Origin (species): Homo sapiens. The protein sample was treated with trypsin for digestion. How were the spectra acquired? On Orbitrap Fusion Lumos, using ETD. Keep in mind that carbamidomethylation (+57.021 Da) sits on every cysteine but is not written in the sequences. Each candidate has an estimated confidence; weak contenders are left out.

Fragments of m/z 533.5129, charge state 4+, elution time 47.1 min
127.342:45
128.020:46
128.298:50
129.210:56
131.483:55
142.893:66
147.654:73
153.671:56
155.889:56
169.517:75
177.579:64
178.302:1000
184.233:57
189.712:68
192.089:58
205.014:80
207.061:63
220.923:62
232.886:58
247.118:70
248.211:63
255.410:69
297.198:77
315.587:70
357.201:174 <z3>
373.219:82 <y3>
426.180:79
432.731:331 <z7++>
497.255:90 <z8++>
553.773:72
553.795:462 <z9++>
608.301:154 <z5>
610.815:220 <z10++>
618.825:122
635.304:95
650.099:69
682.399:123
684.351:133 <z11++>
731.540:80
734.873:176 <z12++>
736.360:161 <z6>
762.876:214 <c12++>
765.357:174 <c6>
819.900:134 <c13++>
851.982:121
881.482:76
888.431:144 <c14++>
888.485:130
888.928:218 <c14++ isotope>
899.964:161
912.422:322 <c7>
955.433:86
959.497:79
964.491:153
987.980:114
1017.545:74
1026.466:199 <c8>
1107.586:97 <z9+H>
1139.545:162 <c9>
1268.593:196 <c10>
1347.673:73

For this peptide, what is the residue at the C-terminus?
Arginine, i.e. R.

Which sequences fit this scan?
[+42.0106]-M[+15.9949]QSNKTFNLEKQNHTPR, 0.98